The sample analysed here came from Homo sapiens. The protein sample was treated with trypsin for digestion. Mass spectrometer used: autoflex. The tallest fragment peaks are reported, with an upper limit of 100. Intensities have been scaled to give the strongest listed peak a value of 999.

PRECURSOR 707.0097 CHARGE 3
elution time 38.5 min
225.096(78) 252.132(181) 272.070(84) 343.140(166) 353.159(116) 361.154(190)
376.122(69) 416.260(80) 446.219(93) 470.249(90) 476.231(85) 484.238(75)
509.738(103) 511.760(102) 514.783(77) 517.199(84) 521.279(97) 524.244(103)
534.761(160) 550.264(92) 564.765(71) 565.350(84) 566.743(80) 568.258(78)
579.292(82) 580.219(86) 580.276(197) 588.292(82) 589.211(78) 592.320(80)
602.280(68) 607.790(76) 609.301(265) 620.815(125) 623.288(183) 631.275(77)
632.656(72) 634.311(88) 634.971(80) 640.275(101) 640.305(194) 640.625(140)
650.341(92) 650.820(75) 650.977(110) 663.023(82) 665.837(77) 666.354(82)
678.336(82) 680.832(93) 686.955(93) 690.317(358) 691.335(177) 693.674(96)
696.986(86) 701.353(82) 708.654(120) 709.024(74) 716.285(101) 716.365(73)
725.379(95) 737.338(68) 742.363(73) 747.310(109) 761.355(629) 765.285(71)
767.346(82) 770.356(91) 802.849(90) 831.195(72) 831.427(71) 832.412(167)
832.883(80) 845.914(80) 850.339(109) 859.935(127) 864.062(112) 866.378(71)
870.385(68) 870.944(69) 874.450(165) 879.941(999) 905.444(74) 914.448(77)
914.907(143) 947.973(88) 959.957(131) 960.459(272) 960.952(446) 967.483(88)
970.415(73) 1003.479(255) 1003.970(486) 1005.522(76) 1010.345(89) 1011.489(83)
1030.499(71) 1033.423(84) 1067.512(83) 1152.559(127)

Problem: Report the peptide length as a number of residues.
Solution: 18 residues long.

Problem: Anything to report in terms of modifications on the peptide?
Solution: Yes. On the peptide: carbamidomethylation on C3 and carbamidomethylation on C14.

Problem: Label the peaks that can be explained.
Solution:
m/z 690.32: y6
m/z 761.36: y7 +A
m/z 874.45: y8 +L
m/z 1152.56: y10 +MF
m/z 831.43: y14(2+)
m/z 879.94: y15(2+) +P
m/z 959.96: y16(2+) +C[Carbamidomethyl]
m/z 640.31: y16(3+)
m/z 1003.48: y17(2+) +S
m/z 361.15: b3 +LSC[Carbamidomethyl]
m/z 742.36: b6 +PQR
m/z 967.48: b8 +PQ
m/z 484.24: b8(2+)
m/z 623.29: b10(2+) +MF
m/z 680.83: y12-17(2+)
m/z 870.94: y15-18(2+)
m/z 343.14: b3-18
m/z 568.26: b5-18
m/z 960.46: y16(2+) isotope

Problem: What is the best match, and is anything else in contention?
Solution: LSC[Carbamidomethyl]PQRPQMFLASC[Carbamidomethyl]QAPK (confidence 99%)